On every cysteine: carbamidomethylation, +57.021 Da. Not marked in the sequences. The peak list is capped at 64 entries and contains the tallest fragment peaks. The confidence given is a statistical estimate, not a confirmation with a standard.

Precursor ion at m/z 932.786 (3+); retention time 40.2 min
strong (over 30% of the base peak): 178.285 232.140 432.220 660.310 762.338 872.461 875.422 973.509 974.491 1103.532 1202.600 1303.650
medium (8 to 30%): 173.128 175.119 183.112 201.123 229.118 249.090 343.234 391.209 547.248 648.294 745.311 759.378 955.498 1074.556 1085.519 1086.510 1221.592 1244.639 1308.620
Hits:
1. AYRPGDVLTTM(+15.99)SGQTVEVLNTDAEGR, 0.99
PTMs: oxidation on M11
Formula: C116H190N34O44S
Calculated monoisotopic mass: 2795.3396 Da
Explained intensity: 91%
Bond coverage: 19 of 25
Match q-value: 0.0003
Source protein: Cytosol aminopeptidase (pepA, P68768)
Peak annotations: y_1 at 175.119, y_2 at 232.140, y_4 at 432.220, y_5 at 547.248, y_6 at 648.294, y_7 at 762.338, y_8 at 875.422, y_9 at 974.491, y_10 at 1103.532, y_11 at 1202.600, y_12 at 1303.650, b_3 at 391.209, b_6 at 660.310, b_7 at 759.378, b_8 at 872.461, b_9 at 973.509, b_10 at 1074.556, b_11 at 1221.592, b_12 at 1308.620, y_7-NH3 at 745.311, y_10-H2O at 1085.519, y_10-NH3 at 1086.510, b_9-H2O at 955.498, int TV-CO at 173.128, int TV-H2O at 183.112, int TV at 201.123, int VE at 229.118, int TM(+15.99) at 249.090

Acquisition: Taxonomy: Escherichia coli. Experimental condition: run type: fraction series; strain: K12; material: affinity pull-down eluate from cell lysate; genotype: SPA-tagged yacL; treatment: anti-FLAG pull-down, bait YacL; extract: sulfo-SDA crosslinked tryptic peptides, peptide size exclusion fraction; fraction: SEC fraction 08. For digestion, trypsin was used. Acquired on Orbitrap Fusion Lumos.